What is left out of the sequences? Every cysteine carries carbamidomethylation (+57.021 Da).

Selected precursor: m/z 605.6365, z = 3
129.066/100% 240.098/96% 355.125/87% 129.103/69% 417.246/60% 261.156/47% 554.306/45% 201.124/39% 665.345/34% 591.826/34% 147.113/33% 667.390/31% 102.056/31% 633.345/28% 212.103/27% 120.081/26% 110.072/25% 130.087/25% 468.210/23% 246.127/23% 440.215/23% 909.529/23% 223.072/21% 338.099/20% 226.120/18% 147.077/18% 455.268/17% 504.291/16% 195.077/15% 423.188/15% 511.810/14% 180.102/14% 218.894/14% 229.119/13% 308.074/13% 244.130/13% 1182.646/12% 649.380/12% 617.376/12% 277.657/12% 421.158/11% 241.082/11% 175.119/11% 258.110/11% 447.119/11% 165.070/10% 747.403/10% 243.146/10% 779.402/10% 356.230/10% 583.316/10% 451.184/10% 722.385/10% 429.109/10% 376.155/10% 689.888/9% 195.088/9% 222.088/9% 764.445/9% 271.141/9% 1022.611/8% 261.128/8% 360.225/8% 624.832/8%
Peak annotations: 102.056 = a1 | 110.072 = immonium H | 129.103 = y1-H2O | 130.087 = y1-NH3 | 147.113 = y1 | 195.088 = int(HG) | 201.124 = int(DL-CO) | 229.119 = int(DL) | 240.098 = b2-H2O | 241.082 = b2-NH3 | 243.146 = y2-H2O | 244.130 = y2-NH3 | 258.110 = b2 | 261.128 = int(LM(ox)) | 261.156 = y2 | 271.141 = int(GVN) | 277.657 = y5²⁺ | 308.074 = int(M(ox)C) | 355.125 = b3-H2O | 356.230 = int(IK(gg)) | 360.225 = y3 | 376.155 = int(DLM(ox)) | 417.246 = y4 | 421.158 = int(LM(ox)C) | 455.268 = y7²⁺ | 468.210 = b4-H2O | 511.810 = y8²⁺ | 554.306 = y5 | 583.316 = y9-NH3²⁺ | 591.826 = y9²⁺ | 633.345 = y10-CH4SO²⁺ | 665.345 = y10²⁺ | 667.390 = y6 | 747.403 = y12-CH4SO²⁺ | 779.402 = y12²⁺ | 909.529 = y7 | 1022.611 = y8 | 1182.646 = y9
Best match: EQDLM(ox)CIK(gg)LHGVNK, secure, 99%
Calculated mass: 1813.8815 Da | Precursor mass error: +3.4 ppm | Matched intensity: 67% | Bond coverage: 11 of 13 | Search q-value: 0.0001 | Source protein: Kelch-like protein 9 (KLHL9, Q9P2J3) | Residues: 87-100 | Precursor neutral mass: 1813.888 Da | Order taken from the database: E1-Q2, D3-L4

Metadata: The sample is from Homo sapiens. The enzyme used for digestion was trypsin. Instrument: Q Exactive, HCD.